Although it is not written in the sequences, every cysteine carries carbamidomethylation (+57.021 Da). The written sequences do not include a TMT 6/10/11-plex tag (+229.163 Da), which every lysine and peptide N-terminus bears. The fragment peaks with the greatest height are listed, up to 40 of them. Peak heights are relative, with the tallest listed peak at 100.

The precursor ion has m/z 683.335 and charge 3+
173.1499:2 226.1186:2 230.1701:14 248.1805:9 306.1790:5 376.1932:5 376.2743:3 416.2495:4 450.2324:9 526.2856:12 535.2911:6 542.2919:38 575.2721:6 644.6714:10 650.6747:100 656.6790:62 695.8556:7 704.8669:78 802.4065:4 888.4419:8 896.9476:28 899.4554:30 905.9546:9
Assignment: WGS[+79.9663]PQQRPPISENSR
Certainty: 0.90
Calculated mass: 2046.9839 Da; Explained intensity: 68%; Backbone bonds with an ion: 5 of 14; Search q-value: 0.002; Taxon: Homo sapiens
Ions assigned: 376.19 (y(3) +NSR), 802.41 (y(7)), 899.46 (y(8) +P), 450.23 (y(8)++), 704.87 (y(12)++), 416.25 (b(1) +W), 575.27 (b(7)++), 695.86 (y(12)-H2O++), 542.29 (b(3)-H3PO4), 526.29 (b(7)-H3PO4++), 650.67 (precursor-H3PO4+++), 226.12 (internal-PQ), 230.17 (tag ion)

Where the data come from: The sample is from Homo sapiens. Recorded for this sample: strain: NCI-H1155; material: cells; health: lung cancer cell line; dose: 1 µM; time: 3 h; extract: IMAC phosphopeptide enrichment; tmt channels: DMSO vehicle, foretinib, cabozantinib (duplicates each). Proteins were subjected to digestion with trypsin. Data were collected on Q Exactive.